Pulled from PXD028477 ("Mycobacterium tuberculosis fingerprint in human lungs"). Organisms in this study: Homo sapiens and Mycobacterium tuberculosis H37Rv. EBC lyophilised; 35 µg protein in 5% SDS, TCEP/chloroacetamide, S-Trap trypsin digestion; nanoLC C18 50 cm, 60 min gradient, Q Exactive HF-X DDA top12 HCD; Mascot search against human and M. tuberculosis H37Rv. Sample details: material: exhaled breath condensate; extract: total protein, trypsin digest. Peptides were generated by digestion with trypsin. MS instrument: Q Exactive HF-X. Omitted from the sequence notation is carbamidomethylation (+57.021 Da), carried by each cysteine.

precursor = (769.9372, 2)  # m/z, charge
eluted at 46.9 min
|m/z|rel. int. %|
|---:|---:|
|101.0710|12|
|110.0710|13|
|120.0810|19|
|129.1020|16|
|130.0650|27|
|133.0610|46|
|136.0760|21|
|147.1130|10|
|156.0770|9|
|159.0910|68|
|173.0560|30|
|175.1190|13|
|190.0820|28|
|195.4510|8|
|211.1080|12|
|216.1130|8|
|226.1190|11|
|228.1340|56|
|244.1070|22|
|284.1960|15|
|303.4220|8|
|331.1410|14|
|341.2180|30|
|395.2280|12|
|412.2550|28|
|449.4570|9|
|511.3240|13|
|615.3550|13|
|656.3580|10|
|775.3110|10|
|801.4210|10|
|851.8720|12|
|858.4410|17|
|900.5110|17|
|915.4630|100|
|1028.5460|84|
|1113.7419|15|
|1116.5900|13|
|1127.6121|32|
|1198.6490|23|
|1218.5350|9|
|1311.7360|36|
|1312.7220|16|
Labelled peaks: 175.1190 [y1]; 615.3550 [y6]; 801.4210 [y8]; 858.4410 [y9]; 915.4630 [y10]; 1028.5460 [y11]; 1127.6121 [y12]; 1198.6490 [y13]; 1311.7360 [y14]; 228.1340 [b2]; 341.2180 [b3]; 412.2550 [b4]; 511.3240 [b5]; 211.1080 [b2-NH3]; 395.2280 [b4-NH3]; 284.1960 [LAV internal]; 101.0710 [Q immonium]
Candidates, best first:
#1 VQLAVIGGGEAGQLAR [99%]
Theoretical neutral mass: 1537.8576 Da | Precursor mass error: +1.4 ppm | Bond coverage: 9 of 15 | From protein: Universal stress protein Rv2624c (Rv2624c, P9WFD5) | Precursor neutral mass: 1537.860 Da